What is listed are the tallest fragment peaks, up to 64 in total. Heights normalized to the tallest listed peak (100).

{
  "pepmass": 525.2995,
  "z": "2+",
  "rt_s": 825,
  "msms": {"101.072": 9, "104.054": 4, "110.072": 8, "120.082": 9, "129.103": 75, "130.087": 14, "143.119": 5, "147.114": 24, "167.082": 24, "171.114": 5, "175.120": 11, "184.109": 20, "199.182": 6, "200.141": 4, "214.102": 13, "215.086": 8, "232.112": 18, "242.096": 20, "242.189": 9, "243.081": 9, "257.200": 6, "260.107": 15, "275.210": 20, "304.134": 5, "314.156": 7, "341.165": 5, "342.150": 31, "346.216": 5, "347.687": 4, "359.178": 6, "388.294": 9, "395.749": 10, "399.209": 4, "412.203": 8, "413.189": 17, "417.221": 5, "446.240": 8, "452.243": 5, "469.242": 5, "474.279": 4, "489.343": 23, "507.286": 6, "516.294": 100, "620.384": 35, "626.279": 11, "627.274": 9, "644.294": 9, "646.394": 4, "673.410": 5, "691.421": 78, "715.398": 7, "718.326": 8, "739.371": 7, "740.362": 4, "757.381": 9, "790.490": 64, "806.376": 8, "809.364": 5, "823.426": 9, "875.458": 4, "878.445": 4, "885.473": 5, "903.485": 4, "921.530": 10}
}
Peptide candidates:
1. QMVAMTLKK, 99%
Monoisotopic mass: 1048.5773 Da | Source protein: Response regulator (C3Y92_08805, A0A4P6HQ40) | Neutral mass: 1048.584 Da
Annotation: {"y1": 147.114, "y2": 275.210, "y3": 388.294, "y4": 489.343, "y5": 620.384, "y6": 691.421, "y6 2+": 346.216, "y7": 790.490, "y7 2+": 395.749, "y8": 921.530, "b2": 260.107, "b3": 359.178, "b8": 903.485, "b8 2+": 452.243, "y1-H2O": 129.103, "y1-NH3": 130.087, "y2-H2O": 257.200, "y6-H2O": 673.410, "b2-H2O": 242.096, "b2-NH3": 243.081, "b3-H2O": 341.165, "b3-NH3": 342.150, "b4-H2O": 412.203, "b4-NH3": 413.189, "b6-H2O": 644.294, "b7-H2O": 757.381, "b8-H2O": 885.473, "a1": 101.072, "a2": 232.112, "p-H2O 2+": 516.294, "int(VA-CO)": 143.119, "int(VA)": 171.114, "int(LK)": 242.189, "int(AMT)": 304.134, "int(AMTL)": 417.221, "int(MTLK)": 474.279, "Imm-M": 104.054}

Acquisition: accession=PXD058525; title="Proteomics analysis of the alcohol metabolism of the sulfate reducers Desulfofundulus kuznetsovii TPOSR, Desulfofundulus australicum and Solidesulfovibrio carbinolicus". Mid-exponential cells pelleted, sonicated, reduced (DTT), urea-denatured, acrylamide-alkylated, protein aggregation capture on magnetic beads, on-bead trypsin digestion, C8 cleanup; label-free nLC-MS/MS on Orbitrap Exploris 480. Experimental condition: material: cells; genotype: wild type; treatment: electron donor: ethanol; dose: 20 mM; medium: sulfate basal medium with cobalt and vitamin B12; time: mid-exponential phase. The proteins underwent trypsin digestion. MS2 spectra: HCD, acquired on Orbitrap Exploris 480.